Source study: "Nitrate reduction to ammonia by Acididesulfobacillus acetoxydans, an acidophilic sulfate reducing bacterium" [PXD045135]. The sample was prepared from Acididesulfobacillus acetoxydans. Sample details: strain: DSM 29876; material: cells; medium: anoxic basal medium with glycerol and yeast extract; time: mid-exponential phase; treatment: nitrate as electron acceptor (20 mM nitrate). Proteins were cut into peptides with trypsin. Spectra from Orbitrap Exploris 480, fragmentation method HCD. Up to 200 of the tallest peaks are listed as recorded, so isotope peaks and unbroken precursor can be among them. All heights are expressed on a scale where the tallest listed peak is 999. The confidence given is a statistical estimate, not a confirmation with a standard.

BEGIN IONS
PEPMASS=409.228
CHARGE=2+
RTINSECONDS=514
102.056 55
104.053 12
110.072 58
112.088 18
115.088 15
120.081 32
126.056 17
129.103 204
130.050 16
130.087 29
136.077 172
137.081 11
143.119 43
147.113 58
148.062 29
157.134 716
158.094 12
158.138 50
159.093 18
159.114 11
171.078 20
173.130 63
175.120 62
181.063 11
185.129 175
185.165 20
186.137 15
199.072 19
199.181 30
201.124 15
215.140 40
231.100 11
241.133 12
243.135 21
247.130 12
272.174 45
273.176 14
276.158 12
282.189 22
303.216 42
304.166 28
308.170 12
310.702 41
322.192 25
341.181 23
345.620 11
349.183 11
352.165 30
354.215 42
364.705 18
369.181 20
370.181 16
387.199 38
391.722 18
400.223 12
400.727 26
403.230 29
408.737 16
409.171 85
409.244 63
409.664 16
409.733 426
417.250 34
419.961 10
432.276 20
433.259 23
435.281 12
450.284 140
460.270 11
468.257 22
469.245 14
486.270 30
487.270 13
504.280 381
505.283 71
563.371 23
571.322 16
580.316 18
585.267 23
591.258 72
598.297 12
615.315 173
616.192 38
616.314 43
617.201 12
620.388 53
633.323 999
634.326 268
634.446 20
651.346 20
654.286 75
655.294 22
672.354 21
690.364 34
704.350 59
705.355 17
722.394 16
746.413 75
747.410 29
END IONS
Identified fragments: 148.06 is y1; 247.13 is y2; 403.23 is y3; 504.28 is y4; 633.32 is y5; 746.41 is y6; 185.13 is b2; 571.32 is b5; 130.05 is y1-H2O; 486.27 is y4-H2O; 615.32 is y5-H2O; 364.71 is y6-H2O++; 157.13 is a2; 400.22 is p-H2O++; 215.14 is internal LE-CO; 231.10 is internal ET; 243.14 is internal LE; 387.20 is internal ETR; 102.06 is E immonium; 112.09 is R-NH3 immonium; 158.14 is a2 13C; 487.27 is y4-H2O 13C; 505.28 is y4 13C; 616.31 is y5-H2O 13C; 634.33 is y5 13C; 747.41 is y6 13C
Match: ALETRVE - 99%
Mods: none
Monoisotopic mass: 816.4341 Da
Intensity explained: 54%
Cleavages seen: 6 of 6
Species: Acididesulfobacillus acetoxydans
Observed mass: 816.441 Da